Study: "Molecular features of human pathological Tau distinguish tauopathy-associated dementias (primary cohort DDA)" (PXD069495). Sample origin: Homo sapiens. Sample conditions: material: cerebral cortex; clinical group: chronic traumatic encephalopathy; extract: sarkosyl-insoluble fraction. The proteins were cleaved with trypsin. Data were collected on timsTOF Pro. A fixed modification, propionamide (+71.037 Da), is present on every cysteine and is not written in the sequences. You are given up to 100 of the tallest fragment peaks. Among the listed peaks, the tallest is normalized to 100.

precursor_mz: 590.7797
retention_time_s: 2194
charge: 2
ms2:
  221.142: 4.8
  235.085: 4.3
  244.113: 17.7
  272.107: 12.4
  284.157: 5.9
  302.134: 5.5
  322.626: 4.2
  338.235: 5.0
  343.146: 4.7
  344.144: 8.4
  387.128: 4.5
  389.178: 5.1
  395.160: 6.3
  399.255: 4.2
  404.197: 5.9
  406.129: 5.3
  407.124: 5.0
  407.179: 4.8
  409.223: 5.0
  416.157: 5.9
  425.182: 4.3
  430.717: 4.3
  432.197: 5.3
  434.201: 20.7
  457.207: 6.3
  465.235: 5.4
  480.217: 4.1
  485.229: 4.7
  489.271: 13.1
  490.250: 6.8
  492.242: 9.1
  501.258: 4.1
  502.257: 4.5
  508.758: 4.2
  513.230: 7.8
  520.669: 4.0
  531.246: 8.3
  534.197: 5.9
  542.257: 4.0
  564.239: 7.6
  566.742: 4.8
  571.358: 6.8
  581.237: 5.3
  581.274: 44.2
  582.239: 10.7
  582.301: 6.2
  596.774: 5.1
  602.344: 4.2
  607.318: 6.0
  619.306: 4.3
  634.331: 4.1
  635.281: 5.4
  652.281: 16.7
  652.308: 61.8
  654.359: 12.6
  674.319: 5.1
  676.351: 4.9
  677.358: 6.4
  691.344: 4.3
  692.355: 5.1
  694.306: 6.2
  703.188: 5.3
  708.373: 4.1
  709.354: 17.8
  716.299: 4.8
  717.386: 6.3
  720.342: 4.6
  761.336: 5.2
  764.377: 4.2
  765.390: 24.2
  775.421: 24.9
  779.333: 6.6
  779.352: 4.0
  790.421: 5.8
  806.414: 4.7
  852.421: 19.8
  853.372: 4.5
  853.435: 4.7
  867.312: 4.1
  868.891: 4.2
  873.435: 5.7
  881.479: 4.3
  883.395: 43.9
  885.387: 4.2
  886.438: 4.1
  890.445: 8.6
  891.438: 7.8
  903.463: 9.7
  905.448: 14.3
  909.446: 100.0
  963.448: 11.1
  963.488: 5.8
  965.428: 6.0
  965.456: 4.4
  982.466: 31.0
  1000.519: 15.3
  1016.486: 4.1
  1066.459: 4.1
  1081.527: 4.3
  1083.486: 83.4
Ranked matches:
* PCGSLAFSGDR 99%
Mass error: +9.0 ppm; Matched intensity: 41%; Source protein: Microtubule-associated protein 1A (MAP1A, P78559); Protein positions: 2190-2200; Protein's organism: Homo sapiens; Residues the ladder does not order: S8-R11
Assignments:
909.446: y9
1083.486: y10
652.308: y6
581.274: y5
765.390: y7
434.201: y4
852.421: y8
244.113: a2
272.107: b2
891.438: y9-H2O
564.239: y5-NH3
416.157: b4
635.281: y6-NH3
1066.459: y10-NH3
542.257: y10++